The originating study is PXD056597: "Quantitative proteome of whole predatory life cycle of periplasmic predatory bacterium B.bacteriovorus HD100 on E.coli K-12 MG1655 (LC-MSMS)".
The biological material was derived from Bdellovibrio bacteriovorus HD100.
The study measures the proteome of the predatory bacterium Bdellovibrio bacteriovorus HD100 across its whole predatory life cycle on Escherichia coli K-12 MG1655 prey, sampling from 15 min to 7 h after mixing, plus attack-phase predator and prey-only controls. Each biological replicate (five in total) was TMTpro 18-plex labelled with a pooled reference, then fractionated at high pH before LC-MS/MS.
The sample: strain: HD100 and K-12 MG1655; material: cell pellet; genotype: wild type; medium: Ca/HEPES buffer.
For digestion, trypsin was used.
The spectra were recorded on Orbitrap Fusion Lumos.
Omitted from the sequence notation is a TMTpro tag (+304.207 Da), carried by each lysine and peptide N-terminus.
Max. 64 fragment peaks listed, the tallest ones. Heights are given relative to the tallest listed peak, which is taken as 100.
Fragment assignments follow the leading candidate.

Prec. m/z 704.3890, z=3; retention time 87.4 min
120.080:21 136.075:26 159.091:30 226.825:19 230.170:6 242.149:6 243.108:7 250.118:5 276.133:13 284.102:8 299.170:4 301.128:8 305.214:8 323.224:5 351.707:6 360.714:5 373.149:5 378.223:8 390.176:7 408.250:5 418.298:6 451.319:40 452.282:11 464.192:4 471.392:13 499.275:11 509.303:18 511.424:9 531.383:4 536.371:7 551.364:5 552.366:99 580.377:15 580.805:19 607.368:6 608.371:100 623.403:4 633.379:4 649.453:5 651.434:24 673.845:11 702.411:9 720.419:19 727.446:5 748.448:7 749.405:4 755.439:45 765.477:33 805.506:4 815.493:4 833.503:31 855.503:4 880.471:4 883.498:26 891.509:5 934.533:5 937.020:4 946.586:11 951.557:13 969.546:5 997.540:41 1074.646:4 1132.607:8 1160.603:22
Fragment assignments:
y1 +K: 451.319
y2 +T: 552.366
y3 +V: 651.434
y4 +N: 765.477
y5 +W: 951.557
b1 +F: 452.282
b2 +G: 509.303
b3 +V: 608.371
b4 +F: 755.439
b5 +Q: 883.498
b6 +N: 997.540
b7 +Y: 1160.603
y4-NH3: 748.448
y5-NH3: 934.533
a3: 580.377
a4: 727.446
a5: 855.503
a6: 969.546
a7: 1132.607
internal QN: 243.108
internal FQ: 276.133
internal WN: 301.128
internal FQN: 390.176
internal NYW: 464.192
imm. F: 120.080
imm. Y: 136.075
imm. W: 159.091
whole tag: 305.214
Plausible peptides:
#1 FGVFQNYWNVTK [confident]
Formula: C89[13C]14H149N19[15N]4O24 | Mass error: -2.1 ppm | Matched intensity: 70% | Bond coverage: 11 of 11 | Taxon: Bdellovibrio bacteriovorus | Neutral mass: 2110.145 Da | Residues whose order the peaks leave open: none